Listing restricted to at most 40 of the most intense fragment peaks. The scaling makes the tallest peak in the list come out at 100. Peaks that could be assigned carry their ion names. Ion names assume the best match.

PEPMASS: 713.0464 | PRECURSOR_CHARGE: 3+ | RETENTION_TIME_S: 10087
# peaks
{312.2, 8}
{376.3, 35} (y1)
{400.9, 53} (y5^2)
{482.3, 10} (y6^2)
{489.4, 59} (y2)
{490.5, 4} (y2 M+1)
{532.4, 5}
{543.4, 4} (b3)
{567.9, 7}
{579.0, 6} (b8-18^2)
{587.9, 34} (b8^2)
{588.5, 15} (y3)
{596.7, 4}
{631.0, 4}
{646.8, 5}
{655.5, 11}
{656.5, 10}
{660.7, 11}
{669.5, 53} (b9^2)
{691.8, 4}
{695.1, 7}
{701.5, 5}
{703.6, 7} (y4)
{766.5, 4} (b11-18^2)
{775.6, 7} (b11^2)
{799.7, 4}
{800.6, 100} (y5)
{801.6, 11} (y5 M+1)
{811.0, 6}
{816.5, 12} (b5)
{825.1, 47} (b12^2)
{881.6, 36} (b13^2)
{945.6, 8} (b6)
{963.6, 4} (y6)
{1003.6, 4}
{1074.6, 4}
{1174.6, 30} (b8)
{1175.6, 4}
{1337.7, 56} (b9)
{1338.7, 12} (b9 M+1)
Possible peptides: {"[TMT6plex]-LAELC[Carbamidomethyl]ENDYPDVLK[TMT6plex]": "99%"}
Modified residues: a TMT 6/10/11-plex tag on the N-terminus, carbamidomethylation on C5 and a TMT 6/10/11-plex tag on K14; Monoisotopic mass: 2136.1179 Da; Mass error: -0.2 ppm; Share of listed intensity explained: 85%; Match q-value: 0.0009; Species: Homo sapiens; Precursor neutral mass: 2136.117 Da; Peptide ends: one end was not made by the enzyme

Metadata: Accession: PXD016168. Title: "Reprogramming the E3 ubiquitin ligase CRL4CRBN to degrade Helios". The sample analysed here came from Homo sapiens. Sample details: run type: fraction series; strain: Jurkat; material: cells; health: T-cell acute lymphoblastic leukemia cell line; time: 4 hours; tmt channels: vehicle (DMSO) x3, ALV1 1 µM, ALV2 1 µM; fraction: 21. The digestion used trypsin. Fragment spectra were generated by CID and measured on Orbitrap Fusion Lumos. Expect fragment mass errors of up to 0.5 m/z.